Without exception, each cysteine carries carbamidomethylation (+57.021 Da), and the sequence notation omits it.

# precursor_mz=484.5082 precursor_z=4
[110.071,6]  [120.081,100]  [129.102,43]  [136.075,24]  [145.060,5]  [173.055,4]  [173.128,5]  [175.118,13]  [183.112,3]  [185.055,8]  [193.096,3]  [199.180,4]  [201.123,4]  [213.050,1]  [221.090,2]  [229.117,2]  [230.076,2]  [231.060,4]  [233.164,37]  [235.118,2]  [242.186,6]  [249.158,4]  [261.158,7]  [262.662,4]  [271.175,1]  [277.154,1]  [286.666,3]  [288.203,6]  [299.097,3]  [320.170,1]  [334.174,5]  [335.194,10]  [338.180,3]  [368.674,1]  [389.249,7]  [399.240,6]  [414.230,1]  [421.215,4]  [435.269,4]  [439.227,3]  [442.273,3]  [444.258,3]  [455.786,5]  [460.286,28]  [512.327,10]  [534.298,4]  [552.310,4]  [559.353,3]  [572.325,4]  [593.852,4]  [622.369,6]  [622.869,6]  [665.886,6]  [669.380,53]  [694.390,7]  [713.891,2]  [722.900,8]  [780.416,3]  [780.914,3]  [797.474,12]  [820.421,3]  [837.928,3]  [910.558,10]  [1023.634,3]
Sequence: FLDN(deam)GGSGYILKPHFLR
Certainty: high
Other contenders: none close
Formula: C91H135N23O24
Mass error: -0.7 ppm
Organism: Homo sapiens
Fragment matches: 110.07 [immonium H] | 120.08 [immonium F] | 136.08 [immonium Y] | 145.06 [internal-GS] | 173.06 [internal-N(deam)G] | 175.12 [y1] | 193.10 [internal-GY-28] | 201.12 [internal-LD-28] | 221.09 [internal-GY] | 229.12 [internal-LD] | 230.08 [internal-N(deam)GG] | 231.06 [internal-DN(deam)] | 233.16 [a2] | 235.12 [internal-PH] | 242.19 [internal-LK] | 249.16 [internal-YI-28] | 261.16 [b2] | 271.18 [y2-17] | 277.15 [internal-YI] | 286.67 [y4^2] | 288.20 [y2] | 334.17 [internal-GYI] | 335.19 [y5^2] | 399.24 [y6^2] | 435.27 [y3] | 444.26 [y11^3] | 455.79 [y7^2] | 512.33 [y8^2] | 572.33 [y4] | 593.85 [y9^2] | 622.37 [y10^2] | 622.87 [y10^2 isotope] | 665.89 [y11^2] | 669.38 [y5] | 694.39 [y12^2] | 713.89 [y13-18^2] | 722.90 [y13^2] | 780.42 [y14^2] | 780.91 [y14^2 isotope] | 797.47 [y6] | 837.93 [y15^2] | 910.56 [y7] | 1023.63 [y8]

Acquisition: The material is from Homo sapiens. The sample: material: ejaculated spermatozoa. Digest: trypsin. Fragmentation mode: HCD.